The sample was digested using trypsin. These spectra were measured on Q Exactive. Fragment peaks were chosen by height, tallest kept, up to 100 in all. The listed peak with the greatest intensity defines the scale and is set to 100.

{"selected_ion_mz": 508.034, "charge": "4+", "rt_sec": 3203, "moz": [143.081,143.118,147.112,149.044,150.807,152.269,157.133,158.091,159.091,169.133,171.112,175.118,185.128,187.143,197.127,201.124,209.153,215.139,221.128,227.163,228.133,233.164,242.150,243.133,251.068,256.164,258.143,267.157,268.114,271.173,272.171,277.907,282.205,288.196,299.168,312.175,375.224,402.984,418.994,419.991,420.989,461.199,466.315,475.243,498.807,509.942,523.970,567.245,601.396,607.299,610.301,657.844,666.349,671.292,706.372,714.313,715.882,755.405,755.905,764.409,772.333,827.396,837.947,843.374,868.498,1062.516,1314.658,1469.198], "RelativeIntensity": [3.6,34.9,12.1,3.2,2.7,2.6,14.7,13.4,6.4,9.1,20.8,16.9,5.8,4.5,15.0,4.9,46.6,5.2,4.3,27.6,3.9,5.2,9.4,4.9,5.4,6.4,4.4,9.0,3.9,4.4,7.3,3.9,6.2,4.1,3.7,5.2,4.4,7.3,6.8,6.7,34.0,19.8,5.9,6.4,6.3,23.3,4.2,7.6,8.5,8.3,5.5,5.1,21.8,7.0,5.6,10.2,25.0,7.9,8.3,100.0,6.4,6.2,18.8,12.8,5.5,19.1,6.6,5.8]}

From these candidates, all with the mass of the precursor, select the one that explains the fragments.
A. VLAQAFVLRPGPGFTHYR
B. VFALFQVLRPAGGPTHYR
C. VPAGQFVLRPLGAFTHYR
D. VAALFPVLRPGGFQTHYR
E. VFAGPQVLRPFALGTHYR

D (VAALFPVLRPGGFQTHYR). Matching the b and y ions to the spectrum gives 2 for A, 2 for B, 3 for C, 10 for D and 2 for E.

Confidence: very strong, 99%
Ions assigned: 764.409: y13++, 143.118: a2, 715.882: y12++, 509.942: y13+++, 666.349: y11++, 171.112: b2, 1062.516: y9, 837.947: y14++, 175.118: y1, 197.127: int PV, 157.133: int AL-CO, 158.091: y1-NH3, 242.150: b3, 169.133: int PV-CO, 755.905: y13-H2O++ 13C, 755.405: y13-H2O++, 1314.658: y11-NH3, 256.164: int AAL, 475.243: y3, 466.315: int PVLR, 185.128: int AL, 143.081: int AA